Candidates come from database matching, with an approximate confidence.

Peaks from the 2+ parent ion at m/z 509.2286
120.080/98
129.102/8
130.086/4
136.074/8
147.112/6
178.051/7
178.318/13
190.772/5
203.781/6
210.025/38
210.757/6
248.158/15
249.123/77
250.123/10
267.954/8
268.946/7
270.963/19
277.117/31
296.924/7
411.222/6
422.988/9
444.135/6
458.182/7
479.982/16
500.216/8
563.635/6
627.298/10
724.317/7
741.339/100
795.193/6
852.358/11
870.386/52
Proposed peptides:
#1 FENDTYTK, probability 0.99
Modified residues: none
Molecular formula: C45H64N10O17
Calculated mass: 1016.4451 Da
Precursor mass error: -2.4 ppm
Bond coverage: 6 of 7
Precursor neutral mass: 1016.443 Da
Peak labels: y1 = 147.112; y2 = 248.158; y3 = 411.222; y5 = 627.298; y6 = 741.339; y7 = 870.386; b2 = 277.117; y1-H2O = 129.102; y1-NH3 = 130.086; y6-NH3 = 724.317; y7-H2O = 852.358; a2 = 249.123; prec-H2O++ = 500.216; immonium F = 120.080; immonium Y = 136.074

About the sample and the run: Proteolysis: trypsin. Which instrument and fragmentation? LTQ Orbitrap Elite and HCD.